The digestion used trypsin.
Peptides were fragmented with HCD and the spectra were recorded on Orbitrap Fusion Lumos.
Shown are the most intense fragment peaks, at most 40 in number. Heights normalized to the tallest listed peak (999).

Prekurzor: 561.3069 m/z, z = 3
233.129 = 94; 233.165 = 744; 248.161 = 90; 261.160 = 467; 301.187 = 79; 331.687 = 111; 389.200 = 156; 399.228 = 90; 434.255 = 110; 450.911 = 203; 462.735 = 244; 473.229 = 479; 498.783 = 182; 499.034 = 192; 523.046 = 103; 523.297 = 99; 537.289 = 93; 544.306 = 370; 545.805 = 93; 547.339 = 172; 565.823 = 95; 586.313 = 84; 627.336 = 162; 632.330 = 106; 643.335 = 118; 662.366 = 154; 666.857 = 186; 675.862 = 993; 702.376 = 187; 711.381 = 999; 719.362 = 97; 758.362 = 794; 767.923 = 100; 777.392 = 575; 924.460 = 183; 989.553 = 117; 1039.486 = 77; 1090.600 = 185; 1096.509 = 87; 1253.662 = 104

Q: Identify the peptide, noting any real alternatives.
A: {"FLAPYTTFSRIHTK": "firm, 99%"}

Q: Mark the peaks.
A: 233.165 = a2; 248.161 = y2; 261.160 = b2; 450.911 = y11(3+); 537.289 = y9-NH3(2+); 545.805 = y9(2+); 627.336 = y10(2+); 666.857 = y11-H2O(2+); 675.862 = y11(2+); 702.376 = y12-H2O(2+); 711.381 = y12(2+); 767.923 = y13(2+); 989.553 = y8; 1090.600 = y9; 1253.662 = y10